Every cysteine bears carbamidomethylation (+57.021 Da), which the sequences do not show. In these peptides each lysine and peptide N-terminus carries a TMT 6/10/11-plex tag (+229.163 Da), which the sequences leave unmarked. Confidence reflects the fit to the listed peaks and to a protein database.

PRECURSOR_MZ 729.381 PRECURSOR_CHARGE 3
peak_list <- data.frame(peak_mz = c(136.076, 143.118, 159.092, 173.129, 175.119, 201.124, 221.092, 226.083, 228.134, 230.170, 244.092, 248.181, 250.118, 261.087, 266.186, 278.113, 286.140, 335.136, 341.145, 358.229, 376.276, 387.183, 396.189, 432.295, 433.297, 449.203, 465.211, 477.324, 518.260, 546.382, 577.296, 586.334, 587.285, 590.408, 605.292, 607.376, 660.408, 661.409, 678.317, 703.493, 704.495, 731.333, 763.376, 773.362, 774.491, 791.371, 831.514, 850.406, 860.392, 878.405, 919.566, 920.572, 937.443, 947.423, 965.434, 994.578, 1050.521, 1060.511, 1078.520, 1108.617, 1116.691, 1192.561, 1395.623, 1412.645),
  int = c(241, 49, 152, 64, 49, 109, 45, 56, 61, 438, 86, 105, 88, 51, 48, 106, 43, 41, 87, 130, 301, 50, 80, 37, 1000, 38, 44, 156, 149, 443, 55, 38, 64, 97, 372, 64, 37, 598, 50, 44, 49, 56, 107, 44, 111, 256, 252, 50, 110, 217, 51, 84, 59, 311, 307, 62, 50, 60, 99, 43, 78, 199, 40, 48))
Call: QCSWSSLNYGIDLGK (prob. 0.99)
Mods: only the fixed ones; Cleavages seen: 14 of 14; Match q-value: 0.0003; From protein: Collagen triple helix repeat-containing protein 1 (CTHRC1, Q96CG8); Protein's organism: Homo sapiens; Precursor neutral mass: 2185.121 Da; Residues the ladder does not order: none
Matched peaks: {"376.276": "y1", "433.297": "y2", "546.382": "y3", "661.409": "y4", "774.491": "y5", "831.514": "y6", "994.578": "y7", "1108.617": "y8", "358.229": "b1", "518.260": "b2", "605.292": "b3", "791.371": "b4", "878.405": "b5", "965.434": "b6", "1078.520": "b7", "1192.561": "b8", "1412.645": "b10", "587.285": "b3-H2O", "773.362": "b4-H2O", "860.392": "b5-H2O", "947.423": "b6-H2O", "1060.511": "b7-H2O", "1395.623": "b10-NH3", "577.296": "a3", "763.376": "a4", "850.406": "a5", "937.443": "a6", "1050.521": "a7", "173.129": "internal-SL-CO", "201.124": "internal-SL", "221.092": "internal-YG", "228.134": "internal-LN", "250.118": "internal-NY-CO", "278.113": "internal-NY", "286.140": "internal-GID", "335.136": "internal-NYG", "449.203": "internal-YGID", "136.076": "Imm-Y", "159.092": "Imm-W", "230.170": "tag ion"}

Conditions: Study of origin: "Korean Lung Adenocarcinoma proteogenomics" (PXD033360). The sample material stems from Homo sapiens. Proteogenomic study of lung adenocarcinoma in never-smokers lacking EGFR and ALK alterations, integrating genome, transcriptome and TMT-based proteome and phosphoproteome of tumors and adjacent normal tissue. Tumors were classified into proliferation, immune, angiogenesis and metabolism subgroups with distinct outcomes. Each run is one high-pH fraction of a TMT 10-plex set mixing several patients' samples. Recorded for this sample: material: lung tissue; clinical group: never-smoker lung adenocarcinoma without EGFR or ALK alteration; extract: tryptic peptides, high-pH reversed-phase fraction, global proteome; fraction: 8. The protease here was trypsin. Spectra from Q Exactive, fragmentation method HCD.